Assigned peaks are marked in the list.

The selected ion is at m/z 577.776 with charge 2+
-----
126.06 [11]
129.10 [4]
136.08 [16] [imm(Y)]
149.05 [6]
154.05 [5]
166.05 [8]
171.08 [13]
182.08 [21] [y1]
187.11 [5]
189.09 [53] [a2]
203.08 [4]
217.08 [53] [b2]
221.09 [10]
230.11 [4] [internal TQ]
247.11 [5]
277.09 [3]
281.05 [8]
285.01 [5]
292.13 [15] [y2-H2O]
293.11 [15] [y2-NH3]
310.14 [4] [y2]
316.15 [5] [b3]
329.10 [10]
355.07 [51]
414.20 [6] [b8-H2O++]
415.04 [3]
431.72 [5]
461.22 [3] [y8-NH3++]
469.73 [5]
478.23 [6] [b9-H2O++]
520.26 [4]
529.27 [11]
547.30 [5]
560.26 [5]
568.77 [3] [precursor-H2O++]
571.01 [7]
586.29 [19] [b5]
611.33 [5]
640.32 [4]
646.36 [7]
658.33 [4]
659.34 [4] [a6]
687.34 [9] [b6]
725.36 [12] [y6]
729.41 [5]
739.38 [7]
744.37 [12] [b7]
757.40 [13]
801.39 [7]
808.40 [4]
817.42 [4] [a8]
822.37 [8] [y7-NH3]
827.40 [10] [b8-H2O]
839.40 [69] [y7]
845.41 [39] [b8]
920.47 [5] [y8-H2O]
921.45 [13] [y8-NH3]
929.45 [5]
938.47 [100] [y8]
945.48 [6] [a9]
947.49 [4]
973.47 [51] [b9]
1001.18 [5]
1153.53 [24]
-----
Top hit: SEVNRTGTQY (0.99)
Mods: none
Molecular formula: C47H75N15O19
Matched intensity: 66%
Backbone bonds with an ion: 8 of 9
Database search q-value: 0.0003
Neutral mass: 1153.537 Da
Residues whose order the peaks leave open: S1-E2

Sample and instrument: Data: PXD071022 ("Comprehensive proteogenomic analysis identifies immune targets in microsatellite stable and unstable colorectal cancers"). The sample material stems from Homo sapiens. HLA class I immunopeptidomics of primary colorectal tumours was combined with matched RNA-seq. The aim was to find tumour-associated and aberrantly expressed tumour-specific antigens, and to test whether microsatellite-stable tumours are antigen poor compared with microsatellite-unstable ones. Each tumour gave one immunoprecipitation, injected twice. Note that the peptides were measured with no protease digestion. Instrument of acquisition: Orbitrap Ascend.